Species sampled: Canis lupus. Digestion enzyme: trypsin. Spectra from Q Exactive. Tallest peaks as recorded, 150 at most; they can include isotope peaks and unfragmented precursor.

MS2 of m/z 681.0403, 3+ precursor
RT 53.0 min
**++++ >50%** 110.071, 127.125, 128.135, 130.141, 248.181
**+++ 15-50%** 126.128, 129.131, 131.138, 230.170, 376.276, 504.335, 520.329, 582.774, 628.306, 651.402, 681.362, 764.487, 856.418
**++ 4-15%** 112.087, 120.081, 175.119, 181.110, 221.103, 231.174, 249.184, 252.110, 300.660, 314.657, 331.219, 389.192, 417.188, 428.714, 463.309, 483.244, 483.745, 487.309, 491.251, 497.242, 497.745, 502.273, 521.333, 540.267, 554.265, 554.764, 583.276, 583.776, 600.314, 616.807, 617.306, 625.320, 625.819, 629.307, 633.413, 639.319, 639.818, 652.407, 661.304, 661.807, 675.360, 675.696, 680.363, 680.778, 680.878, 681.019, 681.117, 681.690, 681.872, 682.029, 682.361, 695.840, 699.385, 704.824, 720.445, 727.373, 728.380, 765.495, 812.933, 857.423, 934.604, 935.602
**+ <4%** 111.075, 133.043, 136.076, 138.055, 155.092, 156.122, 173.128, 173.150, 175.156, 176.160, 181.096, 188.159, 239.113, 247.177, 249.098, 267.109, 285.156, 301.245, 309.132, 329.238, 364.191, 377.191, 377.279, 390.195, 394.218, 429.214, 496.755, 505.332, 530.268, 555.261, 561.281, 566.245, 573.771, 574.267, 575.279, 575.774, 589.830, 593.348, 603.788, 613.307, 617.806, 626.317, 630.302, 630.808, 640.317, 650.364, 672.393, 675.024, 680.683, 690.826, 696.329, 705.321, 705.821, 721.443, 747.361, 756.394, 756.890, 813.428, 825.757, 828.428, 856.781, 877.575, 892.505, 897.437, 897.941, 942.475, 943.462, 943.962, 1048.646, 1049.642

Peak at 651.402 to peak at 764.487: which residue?
Delta = 113.085; match: leucine or isoleucine (L/I) (residue mass 113.084).

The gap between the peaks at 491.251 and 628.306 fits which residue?
The residue mass of histidine (H) is 137.059, which matches the gap of 137.055.

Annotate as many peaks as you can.
376.276  y1 +K[TMT6plex]
504.335  y2 +Q
651.402  y3 +F
764.487  y4 +I
877.575  y5 +I
934.604  y6 +G
1048.646  y7 +N
593.348  y8²⁺ +H
331.219  b1 +[TMT6plex]-T
491.251  b2 +C[Carbamidomethyl]
628.306  b3 +H
314.657  b3²⁺
727.373  b4 +V
364.191  b4²⁺
856.418  b5 +E
428.714  b5²⁺
497.242  b6²⁺ +H
554.265  b7²⁺ +N
582.774  b8²⁺ +G
639.319  b9²⁺ +I
487.309  y2-NH3
573.771  b8-H2O²⁺
574.267  b8-NH3²⁺
630.302  b9-H2O²⁺
600.314  a3
699.385  a4
828.428  a5
675.360  parent-NH3³⁺
239.113  EH-CO internal
249.098  EH-H2O internal
252.110  HN internal
267.109  EH internal
285.156  NGI internal
309.132  HNG internal
110.071  immonium H
120.081  immonium F
133.043  immonium C(cam)
230.170  intact tag
126.128  reporter
127.125  reporter
128.135  reporter
129.131  reporter
130.141  reporter
131.138  reporter
111.075  immonium H+i
231.174  intact tag+i
377.279  y1+i
429.214  b5²⁺+i
497.745  b6²⁺+i
554.764  b7²⁺+i
555.261  b7²⁺+2i
583.276  b8²⁺+i
583.776  b8²⁺+2i
629.307  b3+i
630.808  b9-H2O²⁺+i
639.818  b9²⁺+i
640.317  b9²⁺+2i
652.407  y3+i
675.696  parent-NH3³⁺+i
728.380  b4+i
765.495  y4+i
857.423  b5+i
935.602  y6+i
1049.642  y7+i

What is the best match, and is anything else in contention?
[TMT6plex]-TC[Carbamidomethyl]HVEHNGIIFQK[TMT6plex] 0.99

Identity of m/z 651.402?
The peak at m/z 651.402 comes from y3, that is, the last 3 residues (FQK), charge 1+.

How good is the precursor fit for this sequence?
The calculated m/z equals 681.0400; accordingly, the error equals +0.5 ppm.

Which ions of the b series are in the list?
b1, b2, b3, b4, b5, b6, b7, b8 and b9.